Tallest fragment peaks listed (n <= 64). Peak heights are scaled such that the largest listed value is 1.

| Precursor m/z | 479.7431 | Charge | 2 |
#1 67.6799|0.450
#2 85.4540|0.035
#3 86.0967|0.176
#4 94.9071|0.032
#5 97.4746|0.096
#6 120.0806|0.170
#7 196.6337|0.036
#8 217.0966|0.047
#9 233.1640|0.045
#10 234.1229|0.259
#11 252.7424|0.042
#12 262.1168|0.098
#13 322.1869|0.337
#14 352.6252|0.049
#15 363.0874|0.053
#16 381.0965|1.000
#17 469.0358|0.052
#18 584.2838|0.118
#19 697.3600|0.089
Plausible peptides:
* NFIFDFR	0.95
Modified residues: none; Formula: C47H63N11O11; Precursor error: +0.8 ppm; Share of listed intensity explained: 39%; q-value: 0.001; Protein match: Thioredoxin domain-containing protein (GSPATT00001946001, A0D787); Taxon: Paramecium tetraurelia; Neutral mass: 957.472 Da; Residues the ladder does not order: N1-F2, F4-D5, F6-R7
Peak assignments:
#1 67.6799|0.450 = none
#2 85.4540|0.035 = none
#3 86.0967|0.176 = imm(L/I)
#4 94.9071|0.032 = none
#5 97.4746|0.096 = none
#6 120.0806|0.170 = imm(F)
#7 196.6337|0.036 = none
#8 217.0966|0.047 = none
#9 233.1640|0.045 = none
#10 234.1229|0.259 = a2
#11 252.7424|0.042 = none
#12 262.1168|0.098 = b2
#13 322.1869|0.337 = y2
#14 352.6252|0.049 = none
#15 363.0874|0.053 = none
#16 381.0965|1.000 = none
#17 469.0358|0.052 = none
#18 584.2838|0.118 = y4
#19 697.3600|0.089 = y5

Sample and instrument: The biological source of the sample is Paramecium tetraurelia. The peptides result from digestion with trypsin. The data come from timsTOF Pro 2.